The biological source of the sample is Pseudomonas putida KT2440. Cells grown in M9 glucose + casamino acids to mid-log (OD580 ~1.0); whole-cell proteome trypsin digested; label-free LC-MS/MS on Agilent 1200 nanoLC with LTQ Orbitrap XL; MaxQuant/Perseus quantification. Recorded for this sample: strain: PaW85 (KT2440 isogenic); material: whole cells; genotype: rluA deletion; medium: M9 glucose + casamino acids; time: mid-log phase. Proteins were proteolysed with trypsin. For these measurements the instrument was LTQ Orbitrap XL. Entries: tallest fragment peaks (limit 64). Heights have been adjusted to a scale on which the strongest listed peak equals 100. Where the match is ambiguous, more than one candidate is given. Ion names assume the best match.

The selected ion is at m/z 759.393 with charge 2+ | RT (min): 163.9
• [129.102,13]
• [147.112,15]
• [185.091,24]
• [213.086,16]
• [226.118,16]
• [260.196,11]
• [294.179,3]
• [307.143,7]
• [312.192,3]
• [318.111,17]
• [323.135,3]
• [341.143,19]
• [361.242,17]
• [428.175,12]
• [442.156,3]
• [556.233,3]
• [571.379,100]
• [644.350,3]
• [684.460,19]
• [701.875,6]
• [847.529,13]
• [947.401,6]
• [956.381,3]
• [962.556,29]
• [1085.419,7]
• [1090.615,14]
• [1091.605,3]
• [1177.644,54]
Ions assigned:
m/z 129.102: y1-H2O
m/z 147.112: y1
m/z 185.091: a2
m/z 213.086: b2
m/z 226.118: int(PQ)
m/z 260.196: y2
m/z 294.179: int(PLT-H2O)
m/z 312.192: int(PLT)
m/z 323.135: b3-H2O
m/z 341.143: b3
m/z 361.242: y3
m/z 428.175: b4
m/z 556.233: b5
m/z 571.379: y5
m/z 644.350: y11-H2O²⁺
m/z 684.460: y6
m/z 701.875: y12²⁺
m/z 847.529: y7
m/z 947.401: b8
m/z 962.556: y8
m/z 1090.615: y9
m/z 1177.644: y10
Match: DPQSQDYLPLTLK
Estimated confidence: more likely than not
Other contenders: DPQSQDYIPLTLK, less likely
The I/L forms fit the peaks equally well.
Measured neutral mass: 1516.771 Da